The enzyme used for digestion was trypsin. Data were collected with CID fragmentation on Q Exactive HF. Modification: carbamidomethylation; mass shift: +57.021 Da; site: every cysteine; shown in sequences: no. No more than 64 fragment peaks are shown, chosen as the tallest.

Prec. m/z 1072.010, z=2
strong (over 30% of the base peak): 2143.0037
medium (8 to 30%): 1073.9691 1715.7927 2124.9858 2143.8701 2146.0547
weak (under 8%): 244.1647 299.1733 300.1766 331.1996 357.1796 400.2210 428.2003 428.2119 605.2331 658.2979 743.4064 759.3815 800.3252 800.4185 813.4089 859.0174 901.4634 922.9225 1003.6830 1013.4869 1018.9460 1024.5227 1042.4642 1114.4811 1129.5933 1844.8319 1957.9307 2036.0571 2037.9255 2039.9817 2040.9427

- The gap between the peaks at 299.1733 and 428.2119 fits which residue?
  The gap comes to 129.0386. The residue that fits is glutamate (E), residue mass 129.0426.

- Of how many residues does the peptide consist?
  The peptide has 20 residues.

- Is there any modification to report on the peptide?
  Modifications to report: none.

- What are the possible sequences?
  1. ANIEPCDSQVQTGPDSLSPK [confident, 99%]

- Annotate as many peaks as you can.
  244.1647: y2 | 299.1733: b3 | 331.1996: y3 | 357.1796: int(NIE) | 400.2210: a4 | 428.2119: b4 | 743.4064: y7 | 800.3252: b7 | 800.4185: y8 | 901.4634: y9 | 922.9225: y17 2+ | 1114.4811: b10 | 1715.7927: y16 | 1844.8319: y17 | 1957.9307: y18 | 2143.0037: precursor

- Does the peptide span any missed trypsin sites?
  No missed cleavages.